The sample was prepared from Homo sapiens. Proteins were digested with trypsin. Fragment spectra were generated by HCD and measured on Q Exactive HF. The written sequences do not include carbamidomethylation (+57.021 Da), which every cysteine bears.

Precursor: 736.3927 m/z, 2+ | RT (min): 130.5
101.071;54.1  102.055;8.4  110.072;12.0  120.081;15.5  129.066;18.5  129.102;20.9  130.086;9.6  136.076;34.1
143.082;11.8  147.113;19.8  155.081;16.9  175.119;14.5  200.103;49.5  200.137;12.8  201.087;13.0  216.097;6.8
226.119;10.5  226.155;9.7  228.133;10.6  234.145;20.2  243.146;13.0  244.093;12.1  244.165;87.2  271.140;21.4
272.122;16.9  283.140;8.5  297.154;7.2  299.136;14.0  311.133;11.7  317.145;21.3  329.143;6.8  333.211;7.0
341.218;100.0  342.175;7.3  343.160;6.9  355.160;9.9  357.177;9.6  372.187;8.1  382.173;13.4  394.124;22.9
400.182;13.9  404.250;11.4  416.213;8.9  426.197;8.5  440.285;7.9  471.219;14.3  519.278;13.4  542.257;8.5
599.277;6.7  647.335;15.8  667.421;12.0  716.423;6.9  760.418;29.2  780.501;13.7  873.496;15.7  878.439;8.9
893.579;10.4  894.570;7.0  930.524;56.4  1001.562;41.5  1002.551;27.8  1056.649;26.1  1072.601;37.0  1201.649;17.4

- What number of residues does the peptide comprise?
  Length: 16 residues.

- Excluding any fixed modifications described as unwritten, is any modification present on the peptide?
  No modifications to list.

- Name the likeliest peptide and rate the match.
  GAAAEAAGILQDAVSK (confidence 99%)

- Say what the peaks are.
  y9 (930.524), a2 (101.071), b3 (200.103), y10 (1001.562), y11 (1072.601), y7 (760.418), b4 (271.140), y1-H2O (129.102), y2 (234.145), y1 (147.113), b2 (129.066), y12 (1201.649), int. AAE (272.122), y6 (647.335), y8 (873.496), b6 (471.219), b5 (400.182), y5 (519.278), b5-H2O (382.173), a4 (243.146), int. AE (201.087), int. QD (244.093), int. AA (143.082), y4 (404.250), y1-NH3 (130.086), int. LQD (357.177), b7 (542.257), immonium E (102.055), a5 (372.187), y3 (333.211), int. AAAE (343.160), int. EAAG (329.143), int. QD-CO (216.097), b8 (599.277)
Another precursor seems to contribute: TSQVYLIVQVPPK/2 at m/z 736.43, with y2 (244.165), b3 (317.145), y3 (341.218), b4 (416.213), y4 (440.285), y7 (780.501), y8 (893.579), y9 (1056.649)